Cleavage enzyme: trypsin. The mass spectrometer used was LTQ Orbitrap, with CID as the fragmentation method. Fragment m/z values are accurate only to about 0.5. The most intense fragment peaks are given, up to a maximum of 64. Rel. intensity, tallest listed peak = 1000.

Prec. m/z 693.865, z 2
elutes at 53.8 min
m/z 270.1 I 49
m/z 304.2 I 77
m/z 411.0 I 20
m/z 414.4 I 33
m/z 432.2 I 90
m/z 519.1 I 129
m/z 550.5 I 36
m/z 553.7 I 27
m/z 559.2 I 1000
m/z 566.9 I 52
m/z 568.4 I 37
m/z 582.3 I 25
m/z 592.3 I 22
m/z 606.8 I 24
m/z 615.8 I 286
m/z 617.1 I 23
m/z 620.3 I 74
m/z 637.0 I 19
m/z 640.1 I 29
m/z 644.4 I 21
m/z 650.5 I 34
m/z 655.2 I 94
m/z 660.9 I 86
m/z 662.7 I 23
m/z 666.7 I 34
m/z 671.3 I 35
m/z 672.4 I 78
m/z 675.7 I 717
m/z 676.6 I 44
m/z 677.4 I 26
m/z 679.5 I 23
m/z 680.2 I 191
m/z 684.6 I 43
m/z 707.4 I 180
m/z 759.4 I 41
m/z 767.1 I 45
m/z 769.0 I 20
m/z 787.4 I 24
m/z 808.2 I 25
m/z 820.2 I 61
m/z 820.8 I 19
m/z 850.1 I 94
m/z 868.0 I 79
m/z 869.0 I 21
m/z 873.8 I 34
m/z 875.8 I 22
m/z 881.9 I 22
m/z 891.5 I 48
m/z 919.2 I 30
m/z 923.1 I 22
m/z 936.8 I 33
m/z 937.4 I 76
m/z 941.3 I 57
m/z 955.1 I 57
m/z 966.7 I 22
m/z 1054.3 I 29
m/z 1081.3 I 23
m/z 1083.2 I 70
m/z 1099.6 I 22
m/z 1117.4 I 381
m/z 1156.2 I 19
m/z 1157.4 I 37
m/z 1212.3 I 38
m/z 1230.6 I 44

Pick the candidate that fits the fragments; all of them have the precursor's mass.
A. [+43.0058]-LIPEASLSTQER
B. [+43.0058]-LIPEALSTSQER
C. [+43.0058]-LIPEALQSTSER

[+43.0058]-LIPEALSTSQER, candidate B. b and y ions matched to peaks: 16 for A, 20 for B and 15 for C.

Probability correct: 85%
Matched peaks:
270.1	b2
304.2	y2
432.2	y3
519.1	y4
559.2	y10++
615.8	y11++
620.3	y5
680.2	b6
707.4	y6
820.2	y7
891.5	y8
937.4	b9-H2O
1117.4	y10
1230.6	y11